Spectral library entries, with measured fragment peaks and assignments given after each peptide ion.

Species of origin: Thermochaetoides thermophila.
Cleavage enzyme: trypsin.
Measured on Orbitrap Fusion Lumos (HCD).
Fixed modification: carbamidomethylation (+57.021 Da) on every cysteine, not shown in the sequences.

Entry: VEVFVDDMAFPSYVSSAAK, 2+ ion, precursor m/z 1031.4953
185.092 3 int. PS
201.123 12 a2
205.137 2
218.150 5 y2
219.149 18 int. VF-CO
229.118 81 b2
238.118 3
247.144 20 int. VF
258.350 3
283.165 3
289.187 3 y3
318.111 6 int. DMA
328.187 53 b3
330.146 6 int. PSY-H2O
346.213 7 int. VFV
348.156 7 int. PSY
358.177 3 int. EVF-H2O
362.101 3 int. DDM
376.187 8 int. EVF
376.219 10 y4
390.774 3
399.747 3
419.228 5
433.139 7 int. DDMA
447.223 10 int. PSYV
447.260 10 a4
457.143 3
459.183 2
463.251 28 y5
475.255 23 b4
477.199 7 int. FVDD
513.269 3
532.205 4
534.253 4 int. PSYVS
539.409 2
546.329 3 a5
562.320 10 y6
574.322 4 b5
576.265 6
580.208 7
603.282 4
634.252 3
674.316 4
675.985 3
676.062 3
679.274 6
745.352 4
763.365 4
778.340 4
812.413 5 y8
836.348 4
891.453 4 y9-H2O
907.389 6
909.467 100 y9
1056.535 46 y10
1127.573 27 y11
1128.703 3
1258.615 12 y12
1373.640 12 y13
1488.665 30 y14
1575.187 3
1587.732 12 y15
1734.817 5 y16
1735.810 7 y16 isotope
Confidence: confident, 99%

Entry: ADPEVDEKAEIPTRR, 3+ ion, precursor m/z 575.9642
185.092 7
187.071 8 b2
199.071 4
199.107 7
201.122 3
202.014 3
204.080 5
227.102 16
240.134 3
246.181 3
262.085 7
276.168 3
290.081 6
304.162 3
321.706 9 y5++
326.171 3 int. PEV
361.118 4
375.206 5
421.746 3 y7++
441.196 4 int. DPEV
461.690 4
485.792 6 y8++
502.261 3
513.942 100 y13+++
531.266 6
543.262 3
545.303 5
547.298 7
550.314 11 y9++
552.284 9 y14+++
557.281 4
558.283 4
566.738 3
607.828 18 y10++
611.826 4
612.301 2
613.298 3
657.361 35 y11++
674.399 4
713.376 3 y12-NH3++
714.346 6
719.864 4
720.364 5
720.862 5
721.882 23 y12++
746.368 3
761.397 3 y13-H2O++
761.895 5 y13-NH3++
770.406 44 y13++
771.886 4
787.392 3
802.441 7
805.399 4
811.485 3
813.900 13
814.402 35
860.414 6
861.418 7
875.411 11
898.413 5
930.533 4
1059.576 3
1278.338 3
1305.593 3
Confidence: confident, 99%

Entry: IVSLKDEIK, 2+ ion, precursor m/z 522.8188
185.165 56 a2
187.108 1 int. VS
213.160 20 b2
242.186 2 y2-H2O
260.197 14 y2
282.181 3 b3-H2O
300.192 5 b3
371.229 3 y3-H2O
373.172 1 int. KDE
373.227 1 y6++
389.240 3 y3
395.266 2 b4-H2O
416.742 23 y7++
444.245 2 int. SLKD
457.271 1 y8-H2O++
466.276 22 y8++
468.245 1
486.256 5 y4-H2O
504.266 7 y4
513.813 3 prec-H2O++
555.277 1
573.288 8
599.340 1
632.361 13 y5
656.397 4 b6
658.376 2
668.362 1
672.356 3
686.371 11
745.445 9 y6
757.444 2 a7
767.429 1 b7-H2O
785.439 12 b7
814.466 4 y7-H2O
832.476 100 y7
898.523 3 b8
913.533 1 y8-H2O
931.545 16 y8
Confidence: confident, 99%

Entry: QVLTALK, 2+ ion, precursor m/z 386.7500
182.129 48
183.113 100
185.128 3 int. AL
185.165 2 int. VL-CO
187.144 9 int. LT-CO
197.128 12 int. LT-H2O
200.139 38 a2
210.124 31 b2-H2O
211.108 9 b2-NH3
213.160 2 int. VL
215.139 11 int. LT
228.134 7 b2
240.134 1
241.155 2
242.186 9 y2-H2O
243.170 1 y2-NH3
258.145 1
260.197 51 y2
264.181 3 y5-H2O++
268.165 35 int. LTA-H2O
273.186 5 y5++
286.176 20 int. LTA
296.197 5
314.208 2 y3-NH3
323.208 15 b3-H2O
324.192 7 b3-NH3
331.234 48 y3
341.218 2 b3
353.255 1
367.234 3
368.740 2
369.189 1
369.233 2
371.266 8
377.745 58 prec-H2O++
379.235 1
380.229 5
381.250 2
396.261 1
399.260 5 int. LTAL
406.245 22
407.229 17
414.271 4 y4-H2O
423.272 2
424.256 19 b4-H2O
425.240 8 b4-NH3
432.282 93 y4
442.266 7 b4
449.287 2
450.272 3
451.267 12
467.298 5
477.282 35
478.267 5
495.293 52 b5-H2O
501.339 1
527.356 11 y5-H2O
545.366 79 y5
580.382 4
608.377 10 b6-H2O
626.388 2 b6
644.435 8 y6
755.466 3
Confidence: confident, 99%